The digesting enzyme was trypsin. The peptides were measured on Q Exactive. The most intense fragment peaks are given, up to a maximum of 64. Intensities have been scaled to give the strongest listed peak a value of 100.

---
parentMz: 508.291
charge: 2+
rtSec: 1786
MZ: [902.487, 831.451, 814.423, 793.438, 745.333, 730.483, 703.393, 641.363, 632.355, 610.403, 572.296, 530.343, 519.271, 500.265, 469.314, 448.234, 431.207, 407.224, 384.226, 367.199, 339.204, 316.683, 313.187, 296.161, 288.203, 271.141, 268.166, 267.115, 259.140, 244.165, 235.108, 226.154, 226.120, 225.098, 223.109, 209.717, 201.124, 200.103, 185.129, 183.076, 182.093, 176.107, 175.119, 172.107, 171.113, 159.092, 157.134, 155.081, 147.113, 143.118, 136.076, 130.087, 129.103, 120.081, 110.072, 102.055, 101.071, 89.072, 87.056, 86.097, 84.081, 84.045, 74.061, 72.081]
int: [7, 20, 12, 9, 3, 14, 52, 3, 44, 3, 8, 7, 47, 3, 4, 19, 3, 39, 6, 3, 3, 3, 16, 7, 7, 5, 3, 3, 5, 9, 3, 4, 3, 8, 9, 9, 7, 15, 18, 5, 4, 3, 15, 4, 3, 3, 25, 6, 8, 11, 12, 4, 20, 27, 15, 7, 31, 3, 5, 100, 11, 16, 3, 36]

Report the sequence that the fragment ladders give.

For precursor m/z 508.291 and charge 2+: neutral mass 1014.567 Da.

y fragments, read from the C-terminus, starting with one water and one proton (19.018):
y1 175.119: +156.101 = R
y2 288.203: +113.084 = L/I
y3 448.234: +160.031 = C(+57.02)
y4 519.271: +71.037 = A
y5 632.355: +113.084 = L/I
y6 703.393: +71.038 = A
y7 831.451: +128.058 = Q
y8 902.487: +71.036 = A
Spacing between the final y ion and MH+: 113.09 = L/I

b ions read from the N-terminal end; the starting point is a proton (1.007):
b2 185.129: +184.122 = tentatively A + L/I, order unknown
b3 313.187: +128.058 = Q
b4 384.226: +71.039 = A

Match = LAQALAC(+57.02)LR, mass (calc.) = 1014.564 Da. Note that the steps do not separate L from I.

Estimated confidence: 99%
Fragment matches:
ion	m/z
imm. L/I	86.097
y6	703.393
y4	519.271
y5	632.355
imm. Q	101.071
a2	157.134
y7	831.451
y3	448.234
b2	185.129
imm. Q-NH3	84.045
b3	313.187
int. AQ	200.103
y1	175.119
y7-NH3	814.423
y8	902.487
b3-NH3	296.161
y2	288.203
b4	384.226
int. AQA	271.141
int. AQ-CO	172.107
y5++	316.683
b4-NH3	367.199
y3-NH3	431.207